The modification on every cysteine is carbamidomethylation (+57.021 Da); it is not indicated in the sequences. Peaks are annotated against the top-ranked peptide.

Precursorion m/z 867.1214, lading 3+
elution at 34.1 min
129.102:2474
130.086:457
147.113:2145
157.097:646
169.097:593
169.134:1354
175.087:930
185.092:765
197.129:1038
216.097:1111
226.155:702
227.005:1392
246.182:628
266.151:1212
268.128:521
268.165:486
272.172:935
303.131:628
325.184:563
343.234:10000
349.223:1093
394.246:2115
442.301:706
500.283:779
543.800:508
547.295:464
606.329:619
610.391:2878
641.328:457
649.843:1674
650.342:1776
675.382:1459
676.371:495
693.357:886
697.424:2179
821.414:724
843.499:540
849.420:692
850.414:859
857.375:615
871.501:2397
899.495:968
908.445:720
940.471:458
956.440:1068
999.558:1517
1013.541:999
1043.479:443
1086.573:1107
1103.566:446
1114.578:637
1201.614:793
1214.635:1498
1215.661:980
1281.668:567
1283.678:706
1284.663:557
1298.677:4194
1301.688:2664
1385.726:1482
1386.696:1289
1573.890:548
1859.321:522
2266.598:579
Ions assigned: 147.113 = y1 +K; 246.182 = y2 +V; 343.234 = y3 +P; 442.301 = y4 +V; 610.391 = y6 +PA; 697.424 = y7 +S; 349.223 = y7(2+); 899.495 = y8 +W(+15.99); 1013.541 = y9 +N; 1114.578 = y10 +T; 1201.614 = y11 +S; 1298.677 = y12 +P; 649.843 = y12(2+); 1385.726 = y13 +S; 693.357 = y13(2+); 1103.566 = y21(2+); 226.155 = b2 +KP; 394.246 = b4 +PA; 675.382 = b7 +PPS; 871.501 = b9 +PV; 999.558 = b10 +Q; 500.283 = b10(2+); 1086.573 = b11 +S; 543.800 = b11(2+); 1214.635 = b12 +Q; 1301.688 = b13 +S; 129.102 = y1-H2O; 130.086 = y1-NH3; 1281.668 = y12-NH3; 641.328 = y12-NH3(2+); 1283.678 = b13-H2O; 1284.663 = b13-NH3; 157.097 = internal-PS-CO; 169.097 = internal-PA; 169.134 = internal-PV-CO; 185.092 = internal-PS; 197.129 = internal-PV; 216.097 = internal-QS; 266.151 = internal-PPA; 268.165 = internal-PAV; 303.131 = internal-SQS; 325.184 = internal-PVQ; 650.342 = y12(2+)+i
Candidate sequences:
#1 KPPAPPSPVQSQSPSTNW(+15.99)SPAVPVK 0.90
Chemical formula: C117H183N31O36; Precursor mass error: -0.7 ppm; Cleavages seen: 18 of 24; Protein match: Serine/arginine repetitive matrix protein 1 (SRRM1, Q8IYB3); Location: 763-787; Protein's organism: Homo sapiens; Order not fixed by the main ion series: K1-P2, P3-A4, P5-S7, P8-V9, P20-A21

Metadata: Sample from Homo sapiens. Enzymatic digestion was performed using trypsin. Measured on Orbitrap Exploris 480 (HCD).